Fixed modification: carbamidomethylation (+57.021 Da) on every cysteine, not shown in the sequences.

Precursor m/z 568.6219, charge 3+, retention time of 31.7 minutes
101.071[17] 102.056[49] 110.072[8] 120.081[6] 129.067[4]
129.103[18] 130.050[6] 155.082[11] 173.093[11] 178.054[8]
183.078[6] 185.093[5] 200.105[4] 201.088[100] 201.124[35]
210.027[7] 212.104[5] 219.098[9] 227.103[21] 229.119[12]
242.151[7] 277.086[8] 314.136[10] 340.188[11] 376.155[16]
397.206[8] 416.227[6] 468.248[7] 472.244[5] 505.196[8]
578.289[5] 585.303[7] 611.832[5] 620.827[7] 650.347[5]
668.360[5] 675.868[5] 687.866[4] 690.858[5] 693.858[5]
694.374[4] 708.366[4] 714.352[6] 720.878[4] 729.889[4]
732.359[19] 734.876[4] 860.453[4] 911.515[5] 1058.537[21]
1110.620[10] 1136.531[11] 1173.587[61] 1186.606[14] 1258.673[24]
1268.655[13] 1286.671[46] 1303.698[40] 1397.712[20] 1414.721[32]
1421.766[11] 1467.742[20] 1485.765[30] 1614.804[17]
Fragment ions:
| m/z | ion |
|---|---|
| 219.098 | y2 +EA |
| 229.119 | b2 +DL |
| 376.155 | b3 +M[Oxidation] |
| 505.196 | b4 +E |
| 732.359 | b6 +KV |
| 860.453 | b7 +K |
| 1173.587 | b10 +SPE |
| 1286.671 | b11 +L |
| 1414.721 | b12 +Q |
| 1485.765 | b13 +A |
| 1614.804 | b14 +E |
| 201.088 | y2-H2O |
| 668.360 | b6-CH4SO |
| 714.352 | b6-H2O |
| 578.289 | b10-H2O++ |
| 1268.655 | b11-H2O |
| 1397.712 | b12-NH3 |
| 1421.766 | b13-CH4SO |
| 1467.742 | b13-H2O |
| 734.876 | b13-NH3++ |
| 201.124 | a2 |
| 1258.673 | a11 |
| 185.093 | internal SP |
| 200.105 | internal QA |
| 227.103 | internal PE |
| 242.151 | internal LQ |
| 277.086 | internal M[Oxidation]E |
| 314.136 | internal SPE |
| 340.188 | internal PEL |
| 468.248 | internal PELQ |
| 101.071 | imm(Q) |
| 102.056 | imm(E) |
Best hit: DLM[Oxidation]EKVKSPELQAEA (prob. 99%)
Elemental formula: C72H122N18O27S
Theoretical neutral mass: 1702.8448 Da
Precursor error: -0.5 ppm
Intensity explained: 70%
Protein match: Apolipoprotein A-II (APOA2, P02652)
Location: 47-61
Measured neutral mass: 1702.844 Da
Order taken from the database: D1-L2, K5-V6, S8-E10

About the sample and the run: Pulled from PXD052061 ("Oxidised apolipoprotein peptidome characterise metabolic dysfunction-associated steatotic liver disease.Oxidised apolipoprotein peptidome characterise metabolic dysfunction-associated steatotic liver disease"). The sample comes from Homo sapiens. Sample conditions: material: serum. The experiment did not involve protease digestion of the sample. The mass spectrometer used for acquisition was Q Exactive.